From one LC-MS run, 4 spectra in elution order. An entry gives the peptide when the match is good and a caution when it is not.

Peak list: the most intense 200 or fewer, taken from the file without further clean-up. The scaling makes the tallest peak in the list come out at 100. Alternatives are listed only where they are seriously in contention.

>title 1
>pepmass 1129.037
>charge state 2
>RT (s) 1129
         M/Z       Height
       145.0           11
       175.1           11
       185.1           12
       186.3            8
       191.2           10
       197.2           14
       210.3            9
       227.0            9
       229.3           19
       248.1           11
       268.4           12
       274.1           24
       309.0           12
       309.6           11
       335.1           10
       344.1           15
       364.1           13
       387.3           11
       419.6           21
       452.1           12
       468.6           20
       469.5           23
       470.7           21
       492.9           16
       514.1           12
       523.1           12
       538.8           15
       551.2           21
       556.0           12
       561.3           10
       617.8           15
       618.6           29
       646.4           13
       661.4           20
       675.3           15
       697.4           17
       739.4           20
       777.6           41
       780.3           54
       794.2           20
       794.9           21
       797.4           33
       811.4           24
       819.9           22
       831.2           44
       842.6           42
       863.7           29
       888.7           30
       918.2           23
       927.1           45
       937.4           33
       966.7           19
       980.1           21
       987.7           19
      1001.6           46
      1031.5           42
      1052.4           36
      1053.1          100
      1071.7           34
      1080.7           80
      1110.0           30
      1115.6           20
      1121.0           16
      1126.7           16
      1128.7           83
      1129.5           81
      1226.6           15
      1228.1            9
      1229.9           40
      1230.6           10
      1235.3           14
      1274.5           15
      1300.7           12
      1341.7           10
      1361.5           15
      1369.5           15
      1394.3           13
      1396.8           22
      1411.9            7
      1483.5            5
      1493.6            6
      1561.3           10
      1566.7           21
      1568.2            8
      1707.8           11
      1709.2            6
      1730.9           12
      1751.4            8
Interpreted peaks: no ion series assigned
Leading candidate: none found

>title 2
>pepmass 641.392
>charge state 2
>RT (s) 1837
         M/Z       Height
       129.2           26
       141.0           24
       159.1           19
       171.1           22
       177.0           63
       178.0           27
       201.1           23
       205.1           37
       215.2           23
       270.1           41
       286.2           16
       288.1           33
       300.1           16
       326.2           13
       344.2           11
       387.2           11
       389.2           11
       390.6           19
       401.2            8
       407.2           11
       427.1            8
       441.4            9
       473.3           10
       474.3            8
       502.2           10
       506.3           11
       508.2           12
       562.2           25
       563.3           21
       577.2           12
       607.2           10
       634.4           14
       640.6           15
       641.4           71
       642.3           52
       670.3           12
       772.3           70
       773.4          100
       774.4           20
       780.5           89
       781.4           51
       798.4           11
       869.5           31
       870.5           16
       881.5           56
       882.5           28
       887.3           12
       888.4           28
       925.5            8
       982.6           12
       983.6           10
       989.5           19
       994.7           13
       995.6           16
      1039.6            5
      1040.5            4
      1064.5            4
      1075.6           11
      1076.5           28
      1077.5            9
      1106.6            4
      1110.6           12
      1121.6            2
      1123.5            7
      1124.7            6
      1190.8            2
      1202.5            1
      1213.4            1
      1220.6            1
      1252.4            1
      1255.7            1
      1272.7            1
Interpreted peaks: 141.0 is b(2)-H2O, 159.1 is b(2), 270.1 is b(3)-H2O, 288.1 is b(3), 401.2 is b(4), 441.4 is y(8)++, 473.3 is y(4), 502.2 is b(5), 562.2 is y(10)++, 780.5 is y(7), 781.4 is y(7) isotope, 881.5 is y(8), 882.5 is y(8) isotope, 989.5 is b(10)-H2O, 994.7 is y(9), 1106.6 is y(10)-NH3, 1123.5 is y(10), 1124.7 is y(10) isotope
Leading candidate: GTEITPPIVVKK 85%
Share of listed intensity explained: 31%
Bonds covered: 5 of 11

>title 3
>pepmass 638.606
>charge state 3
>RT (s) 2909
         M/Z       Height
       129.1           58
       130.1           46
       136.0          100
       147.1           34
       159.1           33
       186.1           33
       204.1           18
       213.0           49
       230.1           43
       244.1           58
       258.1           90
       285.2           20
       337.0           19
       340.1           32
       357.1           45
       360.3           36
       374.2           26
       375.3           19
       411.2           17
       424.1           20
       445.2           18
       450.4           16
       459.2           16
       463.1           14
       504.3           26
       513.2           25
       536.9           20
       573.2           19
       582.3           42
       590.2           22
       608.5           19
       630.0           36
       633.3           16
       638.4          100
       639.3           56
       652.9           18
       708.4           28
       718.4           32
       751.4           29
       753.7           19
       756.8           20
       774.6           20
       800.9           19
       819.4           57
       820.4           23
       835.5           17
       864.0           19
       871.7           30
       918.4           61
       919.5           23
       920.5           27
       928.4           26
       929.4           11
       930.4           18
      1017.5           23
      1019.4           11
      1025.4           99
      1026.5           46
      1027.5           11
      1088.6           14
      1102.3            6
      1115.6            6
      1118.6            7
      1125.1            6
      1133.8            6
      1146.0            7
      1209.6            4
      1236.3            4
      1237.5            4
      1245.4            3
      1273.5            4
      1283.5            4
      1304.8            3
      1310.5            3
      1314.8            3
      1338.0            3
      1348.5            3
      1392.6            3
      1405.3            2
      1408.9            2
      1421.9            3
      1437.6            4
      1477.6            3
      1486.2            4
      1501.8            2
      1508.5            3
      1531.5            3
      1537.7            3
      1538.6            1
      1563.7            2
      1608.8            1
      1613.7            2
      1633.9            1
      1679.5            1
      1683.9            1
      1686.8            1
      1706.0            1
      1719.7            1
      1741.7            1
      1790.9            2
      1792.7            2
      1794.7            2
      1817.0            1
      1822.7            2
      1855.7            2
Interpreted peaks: no ion series assigned
Leading candidate: no peptide assigned

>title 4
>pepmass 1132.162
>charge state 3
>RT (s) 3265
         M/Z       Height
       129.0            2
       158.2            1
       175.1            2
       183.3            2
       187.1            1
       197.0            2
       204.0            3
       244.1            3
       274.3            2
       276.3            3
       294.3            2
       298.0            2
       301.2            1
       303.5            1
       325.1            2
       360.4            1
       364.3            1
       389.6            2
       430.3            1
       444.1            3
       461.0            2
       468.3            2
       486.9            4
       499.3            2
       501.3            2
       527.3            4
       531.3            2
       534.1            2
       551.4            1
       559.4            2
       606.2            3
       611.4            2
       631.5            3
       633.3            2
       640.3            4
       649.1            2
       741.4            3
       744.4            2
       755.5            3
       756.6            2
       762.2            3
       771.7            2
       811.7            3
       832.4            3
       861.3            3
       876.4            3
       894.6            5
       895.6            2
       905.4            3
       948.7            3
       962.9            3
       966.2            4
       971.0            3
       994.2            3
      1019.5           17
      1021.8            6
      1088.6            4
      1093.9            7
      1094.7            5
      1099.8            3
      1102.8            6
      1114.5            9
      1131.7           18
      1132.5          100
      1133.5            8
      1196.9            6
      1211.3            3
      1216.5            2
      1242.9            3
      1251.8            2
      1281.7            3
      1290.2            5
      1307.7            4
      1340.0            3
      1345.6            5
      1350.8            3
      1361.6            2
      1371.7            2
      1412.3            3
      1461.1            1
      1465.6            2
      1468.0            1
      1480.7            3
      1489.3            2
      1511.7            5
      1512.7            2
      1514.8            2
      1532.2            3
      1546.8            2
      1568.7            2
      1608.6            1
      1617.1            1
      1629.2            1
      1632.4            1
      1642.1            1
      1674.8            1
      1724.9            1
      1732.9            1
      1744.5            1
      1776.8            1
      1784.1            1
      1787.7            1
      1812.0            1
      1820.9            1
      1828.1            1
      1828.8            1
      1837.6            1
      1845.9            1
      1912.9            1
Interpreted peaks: no ion series assigned
Leading candidate: no confident match

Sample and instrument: The sample originates from Xenopus laevis. Sample details: material: egg extract; extract: biotinylated H3.3 N-terminal tail peptide pull-down, streptavidin beads. Digestion of the proteins employed trypsin. Fragmentation: HCD; instrument: Orbitrap Fusion. MS2 resolution: low (0.5 m/z tolerance).